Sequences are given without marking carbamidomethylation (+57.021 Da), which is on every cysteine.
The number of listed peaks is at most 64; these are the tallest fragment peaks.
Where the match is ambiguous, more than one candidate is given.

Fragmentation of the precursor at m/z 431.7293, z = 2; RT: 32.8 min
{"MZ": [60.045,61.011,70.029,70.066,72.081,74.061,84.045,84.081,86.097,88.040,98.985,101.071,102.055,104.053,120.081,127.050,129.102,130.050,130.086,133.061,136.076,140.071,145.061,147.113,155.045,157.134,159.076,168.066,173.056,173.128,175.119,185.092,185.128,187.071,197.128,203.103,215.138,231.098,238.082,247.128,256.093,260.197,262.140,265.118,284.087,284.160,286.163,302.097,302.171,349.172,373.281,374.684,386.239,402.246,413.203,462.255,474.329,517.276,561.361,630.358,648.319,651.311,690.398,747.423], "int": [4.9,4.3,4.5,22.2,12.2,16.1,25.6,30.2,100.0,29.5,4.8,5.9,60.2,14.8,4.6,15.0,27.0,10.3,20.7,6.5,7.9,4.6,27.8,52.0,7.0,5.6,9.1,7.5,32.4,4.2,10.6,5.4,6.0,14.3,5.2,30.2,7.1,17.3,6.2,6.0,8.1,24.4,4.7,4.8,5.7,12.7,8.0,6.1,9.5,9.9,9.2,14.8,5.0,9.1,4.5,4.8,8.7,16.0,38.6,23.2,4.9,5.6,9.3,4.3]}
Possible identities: {"DGESTLLK": 0.99}
PTMs: none; Elemental formula: C36H63N9O15; Calculated mass: 861.4444 Da; Precursor mass error: -0.4 ppm; Matched intensity: 64%; Backbone bonds with an ion: 7 of 7; Species: Giardia intestinalis; Neutral mass: 861.444 Da; Order not shown by the fragments: none
Annotated peaks: imm(S) (60.045) | imm(T) (74.061) | imm(E-H2O) (84.045) | imm(K-NH3) (84.081) | imm(L/I) (86.097) | a1 (88.040) | imm(E) (102.055) | y1-H2O (129.102) | y1-NH3 (130.086) | a2 (145.061) | y1 (147.113) | b2-H2O (155.045) | internal GE-CO (159.076) | b2 (173.056) | internal GE (187.071) | internal TL-H2O (197.128) | internal TL (215.138) | y2 (260.197) | b3-H2O (284.087) | internal STL-H2O (284.160) | b3 (302.097) | internal STL (302.171) | y3 (373.281) | y4 (474.329) | y5 (561.361) | y6 (690.398) | y7 (747.423)

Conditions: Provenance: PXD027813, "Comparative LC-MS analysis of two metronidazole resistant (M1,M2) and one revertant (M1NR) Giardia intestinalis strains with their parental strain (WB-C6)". Species sampled: Giardia lamblia ATCC 50803. Recorded for this sample: material: trophozoite cells; medium: TYI-S-33; strain: WB-C6; genotype: parental, metronidazole sensitive. Digestion was done with trypsin. Fragmentation was carried out by HCD, with Q Exactive Plus as the instrument.